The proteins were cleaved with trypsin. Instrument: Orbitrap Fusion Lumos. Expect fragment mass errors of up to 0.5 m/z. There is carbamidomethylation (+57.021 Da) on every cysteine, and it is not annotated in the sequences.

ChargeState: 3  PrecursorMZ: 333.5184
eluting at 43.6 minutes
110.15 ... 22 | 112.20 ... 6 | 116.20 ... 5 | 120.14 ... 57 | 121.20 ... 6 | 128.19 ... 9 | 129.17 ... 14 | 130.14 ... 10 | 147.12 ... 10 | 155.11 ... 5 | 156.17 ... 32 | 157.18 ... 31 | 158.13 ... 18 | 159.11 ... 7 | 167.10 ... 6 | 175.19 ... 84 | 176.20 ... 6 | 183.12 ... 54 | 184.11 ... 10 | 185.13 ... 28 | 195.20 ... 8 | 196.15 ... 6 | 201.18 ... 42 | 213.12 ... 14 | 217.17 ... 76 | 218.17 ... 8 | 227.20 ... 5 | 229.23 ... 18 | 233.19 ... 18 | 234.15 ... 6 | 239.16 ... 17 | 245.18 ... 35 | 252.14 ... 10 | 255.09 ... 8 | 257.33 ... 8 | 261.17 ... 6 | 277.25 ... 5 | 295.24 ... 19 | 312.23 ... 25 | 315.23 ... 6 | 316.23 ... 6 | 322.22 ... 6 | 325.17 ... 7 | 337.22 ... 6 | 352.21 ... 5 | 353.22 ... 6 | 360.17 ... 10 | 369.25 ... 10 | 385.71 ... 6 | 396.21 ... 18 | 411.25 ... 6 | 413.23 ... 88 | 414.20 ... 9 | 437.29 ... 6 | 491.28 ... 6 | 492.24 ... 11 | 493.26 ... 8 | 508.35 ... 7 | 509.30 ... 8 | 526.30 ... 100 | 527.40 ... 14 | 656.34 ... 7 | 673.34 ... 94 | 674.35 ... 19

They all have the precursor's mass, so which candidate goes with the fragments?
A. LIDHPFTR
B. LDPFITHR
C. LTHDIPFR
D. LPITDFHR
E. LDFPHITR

Option: B; peptide: LDPFITHR.

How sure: confident
Ions assigned: {"110.15": "imm H", "120.14": "imm F", "175.19": "y1", "201.18": "a2", "229.23": "b2", "312.23": "y2", "337.22": "y5++", "385.71": "y6++", "396.21": "y3-NH3", "413.23": "y3", "414.20": "y3 isotope", "508.35": "y4-H2O", "509.30": "y4-NH3", "526.30": "y4", "527.40": "y4 isotope", "656.34": "y5-NH3", "673.34": "y5", "674.35": "y5 isotope"}